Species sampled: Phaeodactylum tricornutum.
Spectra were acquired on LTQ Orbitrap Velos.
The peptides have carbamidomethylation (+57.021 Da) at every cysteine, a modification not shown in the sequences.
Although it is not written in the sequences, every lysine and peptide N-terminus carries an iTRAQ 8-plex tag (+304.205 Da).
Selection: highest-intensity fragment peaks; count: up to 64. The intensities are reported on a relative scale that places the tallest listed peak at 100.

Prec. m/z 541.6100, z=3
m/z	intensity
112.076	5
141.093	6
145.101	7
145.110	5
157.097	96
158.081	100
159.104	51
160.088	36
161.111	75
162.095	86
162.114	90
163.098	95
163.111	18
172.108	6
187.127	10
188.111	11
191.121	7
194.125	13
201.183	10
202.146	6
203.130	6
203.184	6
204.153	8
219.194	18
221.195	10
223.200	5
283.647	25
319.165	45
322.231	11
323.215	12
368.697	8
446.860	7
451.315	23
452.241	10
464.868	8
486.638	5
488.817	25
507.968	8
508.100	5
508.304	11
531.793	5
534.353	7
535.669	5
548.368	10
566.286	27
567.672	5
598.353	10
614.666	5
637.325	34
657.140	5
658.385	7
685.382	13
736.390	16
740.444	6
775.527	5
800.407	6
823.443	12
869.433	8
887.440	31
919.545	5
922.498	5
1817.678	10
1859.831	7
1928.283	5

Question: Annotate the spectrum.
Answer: 451.315 (y1) | 598.353 (y2) | 685.382 (y3) | 800.407 (y4) | 887.440 (y5) | 452.241 (b1) | 566.286 (b2) | 637.325 (b3) | 736.390 (b4) | 534.353 (y2-CH4SO) | 823.443 (y5-CH4SO) | 869.433 (y5-H2O) | 922.498 (y6-CH4SO)

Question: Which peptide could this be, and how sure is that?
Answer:
1) M(+15.99)NAVSDSM(+15.99)K 0.99